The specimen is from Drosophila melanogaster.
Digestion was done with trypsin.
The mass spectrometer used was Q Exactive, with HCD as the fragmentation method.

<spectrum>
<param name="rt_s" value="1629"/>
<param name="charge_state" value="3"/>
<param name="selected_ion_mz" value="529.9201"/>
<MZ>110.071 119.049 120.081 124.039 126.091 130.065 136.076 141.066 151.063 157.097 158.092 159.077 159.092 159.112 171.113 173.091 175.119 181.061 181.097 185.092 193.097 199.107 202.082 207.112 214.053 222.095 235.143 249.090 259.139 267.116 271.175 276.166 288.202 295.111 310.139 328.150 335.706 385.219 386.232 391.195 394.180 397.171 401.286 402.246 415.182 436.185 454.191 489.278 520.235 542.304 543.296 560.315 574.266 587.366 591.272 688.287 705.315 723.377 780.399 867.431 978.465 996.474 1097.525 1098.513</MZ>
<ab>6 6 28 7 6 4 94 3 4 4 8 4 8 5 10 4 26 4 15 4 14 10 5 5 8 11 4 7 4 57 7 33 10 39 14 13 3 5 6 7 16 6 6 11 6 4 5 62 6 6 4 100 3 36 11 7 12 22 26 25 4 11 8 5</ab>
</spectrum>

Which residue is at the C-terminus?
That is arginine (R).

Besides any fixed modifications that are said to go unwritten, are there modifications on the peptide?
No.

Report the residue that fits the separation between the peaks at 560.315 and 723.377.
Spacing 163.062 -> tyrosine (Y), residue mass 163.063.

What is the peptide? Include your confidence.
MYVPTESGYASNLR, probability 99%

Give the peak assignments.
imm. Y: 136.076
int(AS-H2O): 141.066
y1-NH3: 158.092
int(AS): 159.077
int(PT-CO): 171.113
y1: 175.119
int(PT-H2O): 181.097
int(PT): 199.107
int(SN): 202.082
a2: 267.116
y2-NH3: 271.175
y2: 288.202
b2: 295.111
int(PTE-H2O): 310.139
int(PTE): 328.150
y3-NH3: 385.219
b3: 394.180
y3: 402.246
int(PTES): 415.182
int(YASN): 436.185
y4: 489.278
y5-H2O: 542.304
y5: 560.315
b5-H2O: 574.266
y6: 723.377
y7: 780.399
y8: 867.431
y9-H2O: 978.465
y9: 996.474
y10: 1097.525

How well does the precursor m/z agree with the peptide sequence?
Calculation gives m/z 529.9206, hence an error of -0.9 ppm.

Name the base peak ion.
The ion y5 gives the peak at m/z 560.315; it corresponds to the last 5 residues (ASNLR), charge 1+.

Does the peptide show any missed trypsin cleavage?
Missed cleavages: none.

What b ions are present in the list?
b2 and b3.